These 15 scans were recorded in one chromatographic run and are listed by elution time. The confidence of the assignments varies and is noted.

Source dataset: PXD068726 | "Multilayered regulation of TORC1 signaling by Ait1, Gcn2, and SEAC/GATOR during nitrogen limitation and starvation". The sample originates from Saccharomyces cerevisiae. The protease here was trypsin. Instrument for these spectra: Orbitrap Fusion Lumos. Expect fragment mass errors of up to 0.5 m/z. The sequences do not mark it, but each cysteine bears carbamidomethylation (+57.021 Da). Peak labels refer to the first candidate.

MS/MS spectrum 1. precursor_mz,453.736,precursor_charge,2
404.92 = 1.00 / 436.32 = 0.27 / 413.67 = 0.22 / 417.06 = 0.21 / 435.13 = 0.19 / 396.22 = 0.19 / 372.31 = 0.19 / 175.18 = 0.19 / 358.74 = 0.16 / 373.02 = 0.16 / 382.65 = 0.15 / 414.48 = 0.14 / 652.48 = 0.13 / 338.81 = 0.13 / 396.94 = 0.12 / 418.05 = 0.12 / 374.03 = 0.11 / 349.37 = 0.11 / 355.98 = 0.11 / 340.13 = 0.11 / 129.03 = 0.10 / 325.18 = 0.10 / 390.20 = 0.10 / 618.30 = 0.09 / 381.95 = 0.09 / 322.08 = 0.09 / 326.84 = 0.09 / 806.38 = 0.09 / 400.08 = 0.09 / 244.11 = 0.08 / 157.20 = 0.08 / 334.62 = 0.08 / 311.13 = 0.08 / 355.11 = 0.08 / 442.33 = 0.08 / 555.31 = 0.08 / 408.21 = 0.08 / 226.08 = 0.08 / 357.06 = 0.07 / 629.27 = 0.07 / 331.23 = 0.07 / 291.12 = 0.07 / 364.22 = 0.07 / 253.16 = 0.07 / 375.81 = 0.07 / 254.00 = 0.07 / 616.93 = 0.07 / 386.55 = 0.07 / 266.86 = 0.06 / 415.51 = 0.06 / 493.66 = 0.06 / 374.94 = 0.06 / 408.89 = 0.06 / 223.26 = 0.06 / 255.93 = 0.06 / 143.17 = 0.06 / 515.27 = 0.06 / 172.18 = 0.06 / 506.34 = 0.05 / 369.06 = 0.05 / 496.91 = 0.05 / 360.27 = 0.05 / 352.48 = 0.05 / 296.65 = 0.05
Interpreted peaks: 175.18 y1; 322.08 y2; 436.32 y3; 400.08 b4; 157.20 y1-H2O; 325.18 b3-H2O
Match: ADRGANFR
Confidence in the match: 0.45
Runners-up: other 0.55

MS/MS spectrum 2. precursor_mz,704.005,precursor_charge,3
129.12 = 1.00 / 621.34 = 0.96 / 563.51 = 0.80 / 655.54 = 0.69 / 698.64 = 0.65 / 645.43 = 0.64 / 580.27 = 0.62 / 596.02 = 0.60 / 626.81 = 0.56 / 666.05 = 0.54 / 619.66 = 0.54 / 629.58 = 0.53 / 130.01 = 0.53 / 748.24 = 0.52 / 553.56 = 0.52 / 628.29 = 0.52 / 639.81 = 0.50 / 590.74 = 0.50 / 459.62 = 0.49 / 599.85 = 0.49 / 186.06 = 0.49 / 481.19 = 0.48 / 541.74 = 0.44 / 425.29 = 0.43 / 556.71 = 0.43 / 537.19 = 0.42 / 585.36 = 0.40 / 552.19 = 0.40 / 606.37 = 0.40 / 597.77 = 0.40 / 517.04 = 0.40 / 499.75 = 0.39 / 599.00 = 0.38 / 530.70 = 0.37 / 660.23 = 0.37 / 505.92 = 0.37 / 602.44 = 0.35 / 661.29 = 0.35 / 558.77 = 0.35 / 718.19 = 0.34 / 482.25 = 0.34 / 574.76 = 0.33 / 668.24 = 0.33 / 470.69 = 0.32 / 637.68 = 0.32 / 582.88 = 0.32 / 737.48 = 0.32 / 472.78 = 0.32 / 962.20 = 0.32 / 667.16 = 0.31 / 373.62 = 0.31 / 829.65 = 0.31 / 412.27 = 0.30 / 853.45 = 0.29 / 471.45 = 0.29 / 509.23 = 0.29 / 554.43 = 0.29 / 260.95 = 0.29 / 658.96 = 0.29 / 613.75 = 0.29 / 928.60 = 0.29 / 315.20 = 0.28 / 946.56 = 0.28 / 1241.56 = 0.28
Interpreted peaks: 260.95 y2; 718.19 y6; 629.58 y11^2+; 481.19 b4; 580.27 b5; 853.45 b8; 639.81 b12^2+; 129.12 y1-H2O
Match: KNS[Phospho]AVTTAPAQKDDVENNK
Confidence in the match: 0.35
Runners-up: other 0.65

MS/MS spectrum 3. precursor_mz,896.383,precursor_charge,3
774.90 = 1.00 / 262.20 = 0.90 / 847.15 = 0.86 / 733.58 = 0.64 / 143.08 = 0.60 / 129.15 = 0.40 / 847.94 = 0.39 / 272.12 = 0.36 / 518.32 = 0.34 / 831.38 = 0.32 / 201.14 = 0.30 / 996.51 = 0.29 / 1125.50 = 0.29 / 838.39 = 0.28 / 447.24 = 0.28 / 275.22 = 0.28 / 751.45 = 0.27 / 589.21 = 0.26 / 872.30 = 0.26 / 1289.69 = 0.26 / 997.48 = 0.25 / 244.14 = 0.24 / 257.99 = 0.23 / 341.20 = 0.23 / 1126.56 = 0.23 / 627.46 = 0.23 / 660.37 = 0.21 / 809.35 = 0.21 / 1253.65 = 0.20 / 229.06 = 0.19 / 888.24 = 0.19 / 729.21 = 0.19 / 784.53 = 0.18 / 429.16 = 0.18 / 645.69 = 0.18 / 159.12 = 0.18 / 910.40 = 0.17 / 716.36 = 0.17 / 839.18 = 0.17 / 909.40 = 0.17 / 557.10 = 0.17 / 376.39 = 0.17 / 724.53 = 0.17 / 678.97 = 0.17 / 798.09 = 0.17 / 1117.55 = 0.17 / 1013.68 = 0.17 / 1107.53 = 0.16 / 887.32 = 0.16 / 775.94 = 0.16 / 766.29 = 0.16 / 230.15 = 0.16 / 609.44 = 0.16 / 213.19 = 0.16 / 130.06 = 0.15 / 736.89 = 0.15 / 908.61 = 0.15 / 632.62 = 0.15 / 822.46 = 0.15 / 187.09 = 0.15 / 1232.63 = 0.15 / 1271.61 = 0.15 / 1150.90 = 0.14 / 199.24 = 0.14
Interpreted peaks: -
Match: no peptide assigned

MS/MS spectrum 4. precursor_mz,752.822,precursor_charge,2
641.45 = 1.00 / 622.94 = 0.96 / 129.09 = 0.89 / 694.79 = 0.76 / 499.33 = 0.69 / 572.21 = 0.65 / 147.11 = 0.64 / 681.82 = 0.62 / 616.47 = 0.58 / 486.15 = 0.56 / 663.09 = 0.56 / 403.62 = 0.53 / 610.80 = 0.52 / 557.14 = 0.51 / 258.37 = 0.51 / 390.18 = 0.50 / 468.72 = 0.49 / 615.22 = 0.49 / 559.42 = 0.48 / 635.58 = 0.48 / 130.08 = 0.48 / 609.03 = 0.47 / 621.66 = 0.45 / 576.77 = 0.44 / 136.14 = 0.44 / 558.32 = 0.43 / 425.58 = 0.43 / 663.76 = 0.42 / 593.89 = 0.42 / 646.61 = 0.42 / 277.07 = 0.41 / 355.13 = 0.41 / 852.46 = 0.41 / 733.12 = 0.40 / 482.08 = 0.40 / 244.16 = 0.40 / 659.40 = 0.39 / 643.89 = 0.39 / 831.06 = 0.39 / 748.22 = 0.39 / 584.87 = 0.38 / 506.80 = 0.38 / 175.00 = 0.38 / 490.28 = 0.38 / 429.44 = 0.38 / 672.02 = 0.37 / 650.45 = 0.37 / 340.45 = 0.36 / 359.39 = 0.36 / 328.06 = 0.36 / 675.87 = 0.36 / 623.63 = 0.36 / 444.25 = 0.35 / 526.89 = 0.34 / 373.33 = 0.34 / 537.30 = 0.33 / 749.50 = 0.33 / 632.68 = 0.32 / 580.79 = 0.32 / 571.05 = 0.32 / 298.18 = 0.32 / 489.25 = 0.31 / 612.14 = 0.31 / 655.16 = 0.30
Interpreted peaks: 147.11 y1; 390.18 y3; 489.25 y4; 277.07 b2; 748.22 b6; 659.40 y6-H3PO4
Match: M[Oxidation]EDKDITS[Phospho]VNEK
Confidence in the match: 0.55
Runners-up: M[Oxidation]EDKDIT[Phospho]SVNEK 0.40

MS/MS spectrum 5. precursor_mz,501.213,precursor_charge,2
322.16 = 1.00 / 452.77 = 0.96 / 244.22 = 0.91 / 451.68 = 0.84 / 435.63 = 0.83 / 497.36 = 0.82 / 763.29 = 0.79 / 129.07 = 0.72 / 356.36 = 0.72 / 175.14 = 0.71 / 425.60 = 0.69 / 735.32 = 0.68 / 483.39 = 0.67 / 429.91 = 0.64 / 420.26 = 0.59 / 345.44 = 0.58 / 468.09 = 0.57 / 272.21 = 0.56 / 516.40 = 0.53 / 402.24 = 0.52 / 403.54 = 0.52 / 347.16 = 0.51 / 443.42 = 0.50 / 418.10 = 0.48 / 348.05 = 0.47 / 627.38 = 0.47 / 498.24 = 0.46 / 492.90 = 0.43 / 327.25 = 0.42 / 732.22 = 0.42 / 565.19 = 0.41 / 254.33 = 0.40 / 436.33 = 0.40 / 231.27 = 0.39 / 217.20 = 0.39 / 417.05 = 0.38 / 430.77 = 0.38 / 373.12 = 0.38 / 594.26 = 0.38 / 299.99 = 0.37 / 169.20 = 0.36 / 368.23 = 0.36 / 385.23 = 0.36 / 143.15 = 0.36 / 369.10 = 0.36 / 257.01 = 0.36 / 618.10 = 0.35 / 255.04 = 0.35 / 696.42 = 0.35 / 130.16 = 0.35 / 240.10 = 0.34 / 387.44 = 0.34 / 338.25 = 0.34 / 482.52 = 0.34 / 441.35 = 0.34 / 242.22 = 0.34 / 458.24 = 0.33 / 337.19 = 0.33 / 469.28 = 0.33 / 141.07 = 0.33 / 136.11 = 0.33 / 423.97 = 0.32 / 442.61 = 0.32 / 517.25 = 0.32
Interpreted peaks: -
Match: unassigned

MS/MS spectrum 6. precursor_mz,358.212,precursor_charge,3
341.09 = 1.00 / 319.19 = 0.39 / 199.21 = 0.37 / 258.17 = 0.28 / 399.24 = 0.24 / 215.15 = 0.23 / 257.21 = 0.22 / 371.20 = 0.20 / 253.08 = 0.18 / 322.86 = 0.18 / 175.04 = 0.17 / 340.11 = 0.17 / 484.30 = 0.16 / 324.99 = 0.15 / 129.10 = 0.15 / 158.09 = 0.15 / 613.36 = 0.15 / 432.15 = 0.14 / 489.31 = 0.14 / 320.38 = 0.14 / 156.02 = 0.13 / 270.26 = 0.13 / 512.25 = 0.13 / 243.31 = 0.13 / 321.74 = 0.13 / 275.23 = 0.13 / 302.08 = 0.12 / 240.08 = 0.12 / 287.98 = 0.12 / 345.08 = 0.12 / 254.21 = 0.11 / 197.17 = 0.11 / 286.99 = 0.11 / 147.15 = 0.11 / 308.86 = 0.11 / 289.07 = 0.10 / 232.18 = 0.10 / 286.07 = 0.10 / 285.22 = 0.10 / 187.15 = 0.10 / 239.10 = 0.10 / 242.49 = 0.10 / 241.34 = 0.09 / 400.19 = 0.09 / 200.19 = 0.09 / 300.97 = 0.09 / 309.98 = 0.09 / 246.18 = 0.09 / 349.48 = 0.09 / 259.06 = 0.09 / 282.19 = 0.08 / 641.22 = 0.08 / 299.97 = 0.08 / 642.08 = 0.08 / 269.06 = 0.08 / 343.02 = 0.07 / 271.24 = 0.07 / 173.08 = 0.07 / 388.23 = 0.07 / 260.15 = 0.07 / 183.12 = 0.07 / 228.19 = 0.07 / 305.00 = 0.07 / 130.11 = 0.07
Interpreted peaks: 175.04 y1; 232.18 y2; 319.19 y3; 432.15 y4; 270.26 b2; 399.24 b3; 512.25 b4; 158.09 y1-NH3; 302.08 y3-NH3; 371.20 a3
Match: LRELELSGR
Confidence in the match: 0.90
Runners-up: none close

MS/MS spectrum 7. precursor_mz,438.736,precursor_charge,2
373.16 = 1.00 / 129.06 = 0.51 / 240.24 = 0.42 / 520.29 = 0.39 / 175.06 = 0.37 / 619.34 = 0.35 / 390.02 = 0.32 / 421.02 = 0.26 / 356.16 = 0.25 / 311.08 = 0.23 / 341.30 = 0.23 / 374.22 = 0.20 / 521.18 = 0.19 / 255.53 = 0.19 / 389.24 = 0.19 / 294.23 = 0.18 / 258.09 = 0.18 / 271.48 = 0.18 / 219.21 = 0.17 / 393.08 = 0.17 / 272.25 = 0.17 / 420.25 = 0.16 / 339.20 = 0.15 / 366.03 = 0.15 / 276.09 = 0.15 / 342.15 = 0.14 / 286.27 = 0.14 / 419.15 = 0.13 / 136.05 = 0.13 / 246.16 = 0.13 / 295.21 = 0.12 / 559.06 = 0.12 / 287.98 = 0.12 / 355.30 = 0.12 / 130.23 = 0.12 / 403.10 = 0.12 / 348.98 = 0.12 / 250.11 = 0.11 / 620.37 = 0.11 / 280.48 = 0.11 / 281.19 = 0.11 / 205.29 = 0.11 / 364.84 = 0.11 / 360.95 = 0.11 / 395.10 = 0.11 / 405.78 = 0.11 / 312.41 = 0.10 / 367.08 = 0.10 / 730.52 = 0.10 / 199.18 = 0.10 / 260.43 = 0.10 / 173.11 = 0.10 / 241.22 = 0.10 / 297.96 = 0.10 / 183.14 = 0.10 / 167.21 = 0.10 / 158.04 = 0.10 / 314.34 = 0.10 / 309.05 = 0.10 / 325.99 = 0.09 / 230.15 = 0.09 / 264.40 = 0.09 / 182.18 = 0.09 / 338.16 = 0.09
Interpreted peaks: 175.06 y1; 276.09 y2; 373.16 y3; 520.29 y4; 619.34 y5; 258.09 b2; 158.04 y1-NH3; 356.16 y3-NH3; 339.20 b3-H2O; 230.15 a2; 374.22 y3 isotope; 620.37 y5 isotope
Match: EQVFPTR
Confidence in the match: 0.95
Runners-up: none close

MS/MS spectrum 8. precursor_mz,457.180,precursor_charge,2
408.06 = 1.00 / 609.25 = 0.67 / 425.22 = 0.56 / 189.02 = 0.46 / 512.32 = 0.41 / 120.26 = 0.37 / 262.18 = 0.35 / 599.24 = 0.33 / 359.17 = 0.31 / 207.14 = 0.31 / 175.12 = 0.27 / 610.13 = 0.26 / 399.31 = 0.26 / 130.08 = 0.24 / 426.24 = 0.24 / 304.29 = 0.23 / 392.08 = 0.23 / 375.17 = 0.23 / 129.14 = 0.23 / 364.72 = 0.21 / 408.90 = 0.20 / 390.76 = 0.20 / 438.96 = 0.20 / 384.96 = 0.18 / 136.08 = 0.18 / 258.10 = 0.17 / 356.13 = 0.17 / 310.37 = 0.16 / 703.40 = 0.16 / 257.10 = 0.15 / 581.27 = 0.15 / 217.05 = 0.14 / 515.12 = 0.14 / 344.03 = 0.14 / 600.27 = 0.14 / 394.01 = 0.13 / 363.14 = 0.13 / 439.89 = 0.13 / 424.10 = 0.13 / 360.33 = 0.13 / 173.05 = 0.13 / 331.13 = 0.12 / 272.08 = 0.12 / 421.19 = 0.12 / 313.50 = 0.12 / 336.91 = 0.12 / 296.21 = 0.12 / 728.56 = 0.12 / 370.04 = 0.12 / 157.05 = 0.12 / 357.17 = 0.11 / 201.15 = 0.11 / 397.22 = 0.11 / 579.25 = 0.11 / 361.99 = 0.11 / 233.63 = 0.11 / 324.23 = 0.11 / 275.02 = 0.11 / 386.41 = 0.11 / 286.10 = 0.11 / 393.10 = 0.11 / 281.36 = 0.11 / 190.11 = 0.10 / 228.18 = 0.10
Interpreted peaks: 175.12 y1; 262.18 y2; 425.22 y3; 512.32 y4; 599.24 y5; 581.27 y5-H2O; 217.05 b2-H3PO4; 408.06 parent-H3PO4^2+; 120.26 immonium F; 136.08 immonium Y; 600.27 y5 isotope
Match: S[Phospho]FSSYSR
Confidence in the match: 0.90
Runners-up: none close

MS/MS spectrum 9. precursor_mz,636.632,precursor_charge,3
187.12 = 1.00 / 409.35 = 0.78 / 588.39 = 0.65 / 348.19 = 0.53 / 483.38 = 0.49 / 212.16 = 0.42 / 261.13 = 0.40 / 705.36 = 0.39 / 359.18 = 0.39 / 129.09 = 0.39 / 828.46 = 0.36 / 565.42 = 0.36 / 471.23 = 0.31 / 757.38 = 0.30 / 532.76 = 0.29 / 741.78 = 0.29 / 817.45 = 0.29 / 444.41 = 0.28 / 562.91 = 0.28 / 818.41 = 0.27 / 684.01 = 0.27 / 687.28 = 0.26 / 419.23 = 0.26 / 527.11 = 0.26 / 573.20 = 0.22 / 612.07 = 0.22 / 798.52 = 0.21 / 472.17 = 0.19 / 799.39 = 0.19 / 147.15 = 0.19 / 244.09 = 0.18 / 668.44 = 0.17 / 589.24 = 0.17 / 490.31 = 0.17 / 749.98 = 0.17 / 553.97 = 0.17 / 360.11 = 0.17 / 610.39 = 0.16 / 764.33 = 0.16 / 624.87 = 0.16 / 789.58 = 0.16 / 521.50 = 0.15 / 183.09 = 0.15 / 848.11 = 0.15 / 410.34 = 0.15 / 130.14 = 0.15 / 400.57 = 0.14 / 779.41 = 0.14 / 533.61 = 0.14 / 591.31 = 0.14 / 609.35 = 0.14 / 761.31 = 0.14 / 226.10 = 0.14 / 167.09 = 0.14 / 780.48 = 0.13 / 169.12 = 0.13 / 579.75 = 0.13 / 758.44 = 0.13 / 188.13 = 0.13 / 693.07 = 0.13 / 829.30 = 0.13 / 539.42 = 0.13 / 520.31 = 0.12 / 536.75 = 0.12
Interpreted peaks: 147.15 y1; 817.45 y7; 409.35 y7^2+; 612.07 y10^2+; 741.78 y12^2+; 565.42 y14^3+; 573.20 b5; 129.09 y1-H2O; 693.07 y12-H3PO4^2+; 187.12 a2; 668.44 y11^2+ or b6-H2O
Match: DVPNFIHST[Phospho]PRENSSK
Confidence in the match: 0.50
Runners-up: DVPNFIHS[Phospho]TPRENSSK 0.25; DVPNFIHSTPRENSS[Phospho]K 0.10; other 0.15

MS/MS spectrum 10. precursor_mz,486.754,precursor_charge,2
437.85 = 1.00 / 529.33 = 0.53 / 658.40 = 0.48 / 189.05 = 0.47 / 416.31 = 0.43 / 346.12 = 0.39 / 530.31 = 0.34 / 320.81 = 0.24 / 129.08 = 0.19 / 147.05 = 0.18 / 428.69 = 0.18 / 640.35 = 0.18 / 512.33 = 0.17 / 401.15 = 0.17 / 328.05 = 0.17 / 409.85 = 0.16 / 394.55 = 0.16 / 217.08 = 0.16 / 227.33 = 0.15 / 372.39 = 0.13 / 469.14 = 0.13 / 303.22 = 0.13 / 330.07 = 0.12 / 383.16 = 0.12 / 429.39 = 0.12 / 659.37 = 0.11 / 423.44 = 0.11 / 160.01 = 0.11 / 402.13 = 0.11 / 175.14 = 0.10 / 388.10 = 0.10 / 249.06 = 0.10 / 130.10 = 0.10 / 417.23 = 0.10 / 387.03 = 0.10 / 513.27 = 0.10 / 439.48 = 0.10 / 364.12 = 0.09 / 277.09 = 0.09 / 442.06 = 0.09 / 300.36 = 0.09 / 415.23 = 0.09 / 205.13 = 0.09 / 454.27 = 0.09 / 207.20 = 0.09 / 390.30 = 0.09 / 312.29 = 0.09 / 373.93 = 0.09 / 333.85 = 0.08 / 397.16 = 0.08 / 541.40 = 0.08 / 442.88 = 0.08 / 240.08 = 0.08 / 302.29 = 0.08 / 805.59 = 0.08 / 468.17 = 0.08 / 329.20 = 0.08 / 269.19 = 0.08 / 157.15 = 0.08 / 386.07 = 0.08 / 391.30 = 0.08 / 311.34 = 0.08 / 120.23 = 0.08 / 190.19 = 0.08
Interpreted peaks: 147.05 y1; 303.22 y2; 416.31 y3; 529.33 y4; 658.40 y5; 805.59 y6; 129.08 y1-H2O; 512.33 y4-NH3; 640.35 y5-H2O; 217.08 b2-H3PO4; 346.12 b3-H3PO4; 437.85 parent-H3PO4^2+; 120.23 immonium F; 417.23 y3 isotope; 659.37 y5 isotope
Match: S[Phospho]FELLRK
Confidence in the match: 0.98
Runners-up: none close

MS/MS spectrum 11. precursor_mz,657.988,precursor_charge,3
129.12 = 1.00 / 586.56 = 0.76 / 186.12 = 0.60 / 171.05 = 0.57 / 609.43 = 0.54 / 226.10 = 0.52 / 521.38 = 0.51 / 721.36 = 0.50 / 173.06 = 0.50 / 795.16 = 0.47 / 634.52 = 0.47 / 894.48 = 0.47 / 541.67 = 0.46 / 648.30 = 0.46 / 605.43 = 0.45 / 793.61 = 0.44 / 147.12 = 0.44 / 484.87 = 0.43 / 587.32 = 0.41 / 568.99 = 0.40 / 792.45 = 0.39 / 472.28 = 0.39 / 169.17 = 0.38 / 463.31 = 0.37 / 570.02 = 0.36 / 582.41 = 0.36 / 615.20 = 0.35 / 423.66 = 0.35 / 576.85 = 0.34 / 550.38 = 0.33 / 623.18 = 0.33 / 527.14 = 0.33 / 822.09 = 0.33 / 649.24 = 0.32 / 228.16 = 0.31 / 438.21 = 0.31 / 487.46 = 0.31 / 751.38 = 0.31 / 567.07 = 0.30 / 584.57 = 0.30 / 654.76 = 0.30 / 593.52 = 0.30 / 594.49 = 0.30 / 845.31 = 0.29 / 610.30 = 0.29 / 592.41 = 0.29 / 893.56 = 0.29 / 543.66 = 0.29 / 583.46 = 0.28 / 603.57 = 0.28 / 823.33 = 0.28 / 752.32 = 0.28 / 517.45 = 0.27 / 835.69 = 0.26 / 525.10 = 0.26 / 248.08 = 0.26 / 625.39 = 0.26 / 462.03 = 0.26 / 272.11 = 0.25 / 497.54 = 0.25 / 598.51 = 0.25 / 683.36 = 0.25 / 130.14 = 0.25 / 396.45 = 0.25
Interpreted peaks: -
Match: no reliable match

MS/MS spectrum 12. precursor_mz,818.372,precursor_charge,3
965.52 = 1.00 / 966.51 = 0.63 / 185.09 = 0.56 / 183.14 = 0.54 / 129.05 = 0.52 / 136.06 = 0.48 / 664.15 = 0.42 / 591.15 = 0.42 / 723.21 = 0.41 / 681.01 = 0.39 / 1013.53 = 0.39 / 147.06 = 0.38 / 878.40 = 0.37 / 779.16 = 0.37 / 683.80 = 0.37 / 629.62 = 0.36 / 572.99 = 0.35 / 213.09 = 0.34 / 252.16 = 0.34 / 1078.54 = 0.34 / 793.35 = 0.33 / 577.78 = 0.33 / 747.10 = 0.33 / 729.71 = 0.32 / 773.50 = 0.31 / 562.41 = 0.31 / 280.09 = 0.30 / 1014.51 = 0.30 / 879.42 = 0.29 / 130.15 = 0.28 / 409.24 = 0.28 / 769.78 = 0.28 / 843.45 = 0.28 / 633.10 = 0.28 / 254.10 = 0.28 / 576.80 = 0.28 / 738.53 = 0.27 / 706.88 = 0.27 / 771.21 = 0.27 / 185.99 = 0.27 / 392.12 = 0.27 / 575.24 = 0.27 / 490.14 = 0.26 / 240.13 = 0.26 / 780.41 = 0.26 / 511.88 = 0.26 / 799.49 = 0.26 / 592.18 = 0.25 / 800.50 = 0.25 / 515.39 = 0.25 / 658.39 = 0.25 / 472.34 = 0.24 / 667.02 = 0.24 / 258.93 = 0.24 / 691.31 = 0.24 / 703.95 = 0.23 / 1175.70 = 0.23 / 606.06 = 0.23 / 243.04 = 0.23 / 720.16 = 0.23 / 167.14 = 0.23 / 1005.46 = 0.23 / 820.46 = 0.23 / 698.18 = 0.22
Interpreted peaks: 147.06 y1; 664.15 y6; 779.16 y7; 878.40 y8; 965.52 y9; 1078.54 y10; 1175.70 y11; 240.13 b2-NH3; 1013.53 b10-H3PO4; 129.05 y1-H2O or b2^2+; 243.04 y2-NH3 or b4^2+; 966.51 y9 isotope; 1014.51 b10-H3PO4 isotope
Match: KQNLT[Phospho]ASSSNS[Phospho]PISVDSTSEIK
Confidence in the match: 0.30
Runners-up: KQNLTAS[Phospho]SSNS[Phospho]PISVDSTSEIK 0.20; KQNLTASS[Phospho]SNS[Phospho]PISVDSTSEIK 0.10; KQNLTASSS[Phospho]NS[Phospho]PISVDSTSEIK 0.10; other 0.30

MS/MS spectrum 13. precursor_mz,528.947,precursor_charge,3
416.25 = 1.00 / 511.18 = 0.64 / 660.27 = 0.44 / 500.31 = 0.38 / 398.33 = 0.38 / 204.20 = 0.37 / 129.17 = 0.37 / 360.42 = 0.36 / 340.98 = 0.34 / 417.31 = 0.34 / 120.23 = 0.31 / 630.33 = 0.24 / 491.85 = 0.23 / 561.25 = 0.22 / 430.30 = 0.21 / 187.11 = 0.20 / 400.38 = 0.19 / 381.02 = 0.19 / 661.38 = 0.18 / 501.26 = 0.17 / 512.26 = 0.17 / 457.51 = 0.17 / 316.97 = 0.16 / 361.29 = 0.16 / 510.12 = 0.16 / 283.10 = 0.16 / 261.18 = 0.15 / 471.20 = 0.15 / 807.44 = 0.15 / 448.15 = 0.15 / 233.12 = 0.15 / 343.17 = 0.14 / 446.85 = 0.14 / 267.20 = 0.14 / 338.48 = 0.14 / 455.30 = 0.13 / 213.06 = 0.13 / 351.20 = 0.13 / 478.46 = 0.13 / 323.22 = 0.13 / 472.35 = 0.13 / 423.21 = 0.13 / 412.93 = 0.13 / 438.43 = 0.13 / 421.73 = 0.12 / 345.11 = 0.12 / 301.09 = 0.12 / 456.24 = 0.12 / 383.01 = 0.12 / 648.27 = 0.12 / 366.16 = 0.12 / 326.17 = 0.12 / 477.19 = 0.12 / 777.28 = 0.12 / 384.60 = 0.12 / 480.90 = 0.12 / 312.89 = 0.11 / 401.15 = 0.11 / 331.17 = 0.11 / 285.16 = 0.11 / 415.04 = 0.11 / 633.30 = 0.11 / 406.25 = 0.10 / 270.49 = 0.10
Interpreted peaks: -
Match: not identified

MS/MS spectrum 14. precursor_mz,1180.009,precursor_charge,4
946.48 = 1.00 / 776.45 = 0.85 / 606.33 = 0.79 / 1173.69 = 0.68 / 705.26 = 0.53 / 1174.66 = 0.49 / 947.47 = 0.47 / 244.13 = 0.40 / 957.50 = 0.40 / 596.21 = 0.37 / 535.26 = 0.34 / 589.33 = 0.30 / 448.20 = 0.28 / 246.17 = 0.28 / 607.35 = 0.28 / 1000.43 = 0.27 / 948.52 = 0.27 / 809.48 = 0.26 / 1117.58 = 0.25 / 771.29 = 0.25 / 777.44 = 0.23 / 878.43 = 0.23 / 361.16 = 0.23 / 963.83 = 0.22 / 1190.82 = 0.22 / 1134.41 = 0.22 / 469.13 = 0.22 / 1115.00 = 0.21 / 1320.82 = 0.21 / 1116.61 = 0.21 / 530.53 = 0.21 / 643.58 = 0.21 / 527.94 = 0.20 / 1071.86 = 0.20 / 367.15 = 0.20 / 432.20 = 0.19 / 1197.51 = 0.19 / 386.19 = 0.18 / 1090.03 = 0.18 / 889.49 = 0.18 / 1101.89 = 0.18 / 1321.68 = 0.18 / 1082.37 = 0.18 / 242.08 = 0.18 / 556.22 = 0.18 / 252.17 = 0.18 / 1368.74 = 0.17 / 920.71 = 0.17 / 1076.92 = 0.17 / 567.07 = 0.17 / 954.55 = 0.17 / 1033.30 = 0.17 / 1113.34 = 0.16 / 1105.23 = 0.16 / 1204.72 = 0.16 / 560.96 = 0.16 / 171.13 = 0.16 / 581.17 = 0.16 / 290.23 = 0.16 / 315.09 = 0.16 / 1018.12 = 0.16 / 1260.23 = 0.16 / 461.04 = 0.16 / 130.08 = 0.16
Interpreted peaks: -
Match: not identified

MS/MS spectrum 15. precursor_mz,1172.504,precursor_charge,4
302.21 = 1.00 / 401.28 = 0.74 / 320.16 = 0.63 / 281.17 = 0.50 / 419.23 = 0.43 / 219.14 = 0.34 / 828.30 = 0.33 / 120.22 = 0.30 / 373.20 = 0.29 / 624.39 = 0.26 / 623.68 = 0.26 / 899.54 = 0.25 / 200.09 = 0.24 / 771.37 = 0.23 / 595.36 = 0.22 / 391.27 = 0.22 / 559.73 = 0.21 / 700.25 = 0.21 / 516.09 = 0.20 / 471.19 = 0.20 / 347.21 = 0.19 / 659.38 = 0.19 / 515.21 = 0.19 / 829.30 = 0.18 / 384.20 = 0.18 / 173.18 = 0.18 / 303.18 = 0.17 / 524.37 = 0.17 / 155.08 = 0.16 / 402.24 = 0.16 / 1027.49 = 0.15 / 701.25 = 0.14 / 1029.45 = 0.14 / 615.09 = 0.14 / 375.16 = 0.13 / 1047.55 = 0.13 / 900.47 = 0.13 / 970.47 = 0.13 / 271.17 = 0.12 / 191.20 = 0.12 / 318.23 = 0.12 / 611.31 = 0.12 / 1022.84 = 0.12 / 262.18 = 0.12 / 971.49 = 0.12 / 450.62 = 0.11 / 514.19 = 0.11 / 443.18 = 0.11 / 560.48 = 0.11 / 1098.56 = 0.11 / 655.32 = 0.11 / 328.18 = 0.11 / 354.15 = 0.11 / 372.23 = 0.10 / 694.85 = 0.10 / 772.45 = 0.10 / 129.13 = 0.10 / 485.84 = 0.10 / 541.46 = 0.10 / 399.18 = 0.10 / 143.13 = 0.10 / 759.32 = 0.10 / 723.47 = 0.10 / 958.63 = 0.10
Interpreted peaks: -
Match: unidentified